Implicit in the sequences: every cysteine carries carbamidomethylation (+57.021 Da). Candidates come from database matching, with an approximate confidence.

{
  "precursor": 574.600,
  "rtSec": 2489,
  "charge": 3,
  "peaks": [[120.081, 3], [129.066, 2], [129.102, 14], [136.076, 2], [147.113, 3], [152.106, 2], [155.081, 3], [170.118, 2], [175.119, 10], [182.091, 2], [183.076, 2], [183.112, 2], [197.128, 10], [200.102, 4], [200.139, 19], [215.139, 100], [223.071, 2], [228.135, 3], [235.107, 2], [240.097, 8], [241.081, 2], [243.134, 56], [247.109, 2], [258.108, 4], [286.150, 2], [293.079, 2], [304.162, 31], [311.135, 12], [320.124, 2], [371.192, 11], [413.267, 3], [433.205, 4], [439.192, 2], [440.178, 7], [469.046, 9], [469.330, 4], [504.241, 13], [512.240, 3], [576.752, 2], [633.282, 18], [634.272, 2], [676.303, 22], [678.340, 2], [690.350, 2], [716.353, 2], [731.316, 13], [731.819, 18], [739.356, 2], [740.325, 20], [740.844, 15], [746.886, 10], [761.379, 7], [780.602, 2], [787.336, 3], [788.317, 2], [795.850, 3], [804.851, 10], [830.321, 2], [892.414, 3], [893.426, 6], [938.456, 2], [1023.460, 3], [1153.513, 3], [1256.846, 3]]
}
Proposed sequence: LEQAQEMMKEAEER
Conf.: 99%
Other possibilities: none close
PTMs: none
Elemental formula: C69H116N20O27S2
Explained intensity: 65%
Bond coverage: 12 of 13
From protein: Beta-taxilin (TXLNB, Q8N3L3)
Fragment assignments: 175.119 y_1, 200.102 internal QA, 215.139 a_2, 240.097 internal EQ-18, 243.134 b_2, 258.108 internal EQ, 286.150 y_2-18, 304.162 y_2, 371.192 b_3, 433.205 y_3, 504.241 y_4, 576.752 y_9^2, 633.282 y_5, 676.303 y_11^2, 731.819 y_12-17^2, 740.325 y_12^2, 761.379 y_6, 795.850 y_13-18^2, 804.851 y_13^2, 892.414 y_7, 1023.460 y_8

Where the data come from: Species of origin: Homo sapiens. Proteolysis: trypsin. Fragmentation type: HCD.